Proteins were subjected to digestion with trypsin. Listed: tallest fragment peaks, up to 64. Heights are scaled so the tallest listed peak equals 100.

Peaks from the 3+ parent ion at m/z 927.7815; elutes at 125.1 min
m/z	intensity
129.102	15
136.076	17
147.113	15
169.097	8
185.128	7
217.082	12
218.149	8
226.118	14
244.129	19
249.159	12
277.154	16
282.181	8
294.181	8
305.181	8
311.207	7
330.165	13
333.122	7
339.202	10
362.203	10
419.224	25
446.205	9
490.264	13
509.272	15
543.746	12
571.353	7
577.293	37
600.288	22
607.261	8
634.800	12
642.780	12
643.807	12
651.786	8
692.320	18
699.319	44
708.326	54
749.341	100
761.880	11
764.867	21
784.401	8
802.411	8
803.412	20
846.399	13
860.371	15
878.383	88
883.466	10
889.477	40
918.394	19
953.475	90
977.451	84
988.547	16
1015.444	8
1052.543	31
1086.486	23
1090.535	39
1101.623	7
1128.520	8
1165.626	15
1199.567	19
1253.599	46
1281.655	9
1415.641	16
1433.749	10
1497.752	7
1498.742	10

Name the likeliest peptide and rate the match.
LADC[+57.0215]QSKDPALSEIYLVEGDSAGGSAK
Certainty: 99%

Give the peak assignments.
y9 749.341; y10 878.383; y11 977.451; b13 2+ 708.326; y13 1253.599; b13-H2O 2+ 699.319; y12 1090.535; y7 577.293; y5 419.224; b10 1086.486; b11 2+ 600.288; b14 2+ 764.867; b11 1199.567; b8 918.394; internal KD 244.129; y8 692.320; imm Y 136.076; internal IY 277.154; b13 1415.641; y1-H2O 129.102; y10-H2O 860.371; y1 147.113; internal LSE 330.165; b15 2+ 846.399; y6 490.264; b12 2+ 643.807; internal SE 217.082; internal IY-CO 249.159; b12-H2O 2+ 634.800; b10 2+ 543.746; y4 362.203; b9 1015.444; y2 218.149; internal PAL 282.181; y3 305.181; internal PA 169.097; b2 185.128

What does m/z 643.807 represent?
Ion b12 2+ is the peak at m/z 643.807: the first 12 residues (LADCQSKDPALS), charge 2+.

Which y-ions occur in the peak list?
y1, y2, y3, y4, y5, y6, y7, y8, y9, y10, y11, y12 and y13.